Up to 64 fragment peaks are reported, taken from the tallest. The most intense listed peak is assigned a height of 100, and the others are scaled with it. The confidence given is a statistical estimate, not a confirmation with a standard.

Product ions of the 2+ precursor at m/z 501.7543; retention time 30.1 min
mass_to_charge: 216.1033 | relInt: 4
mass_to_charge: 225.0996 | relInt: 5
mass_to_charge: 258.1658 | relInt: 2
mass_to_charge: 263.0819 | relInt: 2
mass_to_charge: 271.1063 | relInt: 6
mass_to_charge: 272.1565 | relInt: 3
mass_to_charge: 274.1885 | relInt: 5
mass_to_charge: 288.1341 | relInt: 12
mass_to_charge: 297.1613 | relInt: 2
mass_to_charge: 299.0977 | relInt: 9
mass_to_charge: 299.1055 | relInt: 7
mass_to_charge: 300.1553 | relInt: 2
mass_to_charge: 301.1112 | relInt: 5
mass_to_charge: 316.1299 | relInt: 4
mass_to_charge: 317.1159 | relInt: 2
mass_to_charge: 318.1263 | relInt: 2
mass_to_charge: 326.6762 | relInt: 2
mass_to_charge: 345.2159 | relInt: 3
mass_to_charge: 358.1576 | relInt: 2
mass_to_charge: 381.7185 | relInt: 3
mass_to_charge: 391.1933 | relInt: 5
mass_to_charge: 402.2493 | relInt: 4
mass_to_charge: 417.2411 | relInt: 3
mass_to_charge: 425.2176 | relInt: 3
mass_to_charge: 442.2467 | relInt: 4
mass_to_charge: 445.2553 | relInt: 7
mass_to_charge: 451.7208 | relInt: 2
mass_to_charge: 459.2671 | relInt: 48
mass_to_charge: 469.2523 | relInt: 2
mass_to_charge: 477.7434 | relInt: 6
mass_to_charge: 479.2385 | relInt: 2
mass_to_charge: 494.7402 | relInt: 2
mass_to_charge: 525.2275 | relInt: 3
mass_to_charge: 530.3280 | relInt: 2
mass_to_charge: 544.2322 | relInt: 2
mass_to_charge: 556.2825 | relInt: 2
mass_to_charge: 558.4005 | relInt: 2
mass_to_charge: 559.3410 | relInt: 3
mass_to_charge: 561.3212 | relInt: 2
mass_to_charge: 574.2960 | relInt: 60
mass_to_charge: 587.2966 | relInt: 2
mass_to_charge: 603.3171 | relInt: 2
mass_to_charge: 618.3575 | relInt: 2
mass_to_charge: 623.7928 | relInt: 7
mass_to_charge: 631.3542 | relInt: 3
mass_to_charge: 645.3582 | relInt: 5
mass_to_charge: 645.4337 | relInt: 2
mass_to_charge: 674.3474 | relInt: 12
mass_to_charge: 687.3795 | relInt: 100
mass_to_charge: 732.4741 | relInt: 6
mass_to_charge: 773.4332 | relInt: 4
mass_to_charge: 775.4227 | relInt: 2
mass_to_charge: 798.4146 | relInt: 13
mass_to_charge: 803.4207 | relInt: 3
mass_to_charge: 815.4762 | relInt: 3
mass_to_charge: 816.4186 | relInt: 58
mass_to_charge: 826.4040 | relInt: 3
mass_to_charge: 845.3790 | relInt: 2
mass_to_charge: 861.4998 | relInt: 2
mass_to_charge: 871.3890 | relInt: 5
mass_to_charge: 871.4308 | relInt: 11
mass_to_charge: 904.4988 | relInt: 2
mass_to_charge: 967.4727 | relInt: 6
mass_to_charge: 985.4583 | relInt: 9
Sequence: WELDGQVR
Reliability: confident, 99%
Alternative assignments: none close
PTMs: none | Monoisotopic mass: 1001.4930 Da | Precursor mass error: +1.0 ppm | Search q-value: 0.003 | Organism: Caulobacter vibrioides | Precursor neutral mass: 1001.494 Da
Fragment ions: {"y6": 687.3795, "y5": 574.2960, "y7": 816.4186, "y4": 459.2671, "y7-H2O": 798.4146, "a2": 288.1341, "y2": 274.1885, "y3": 402.2493, "b2": 316.1299, "y4-NH3": 442.2467, "y5-H2O": 556.2825, "b4": 544.2322}

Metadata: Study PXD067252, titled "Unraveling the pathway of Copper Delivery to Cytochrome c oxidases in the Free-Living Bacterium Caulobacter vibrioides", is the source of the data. Sampled organism(s): Caulobacter vibrioides NA1000. Sample conditions: strain: NA1000; material: whole cells. Proteolytic enzyme: trypsin. MS used: timsTOF Pro.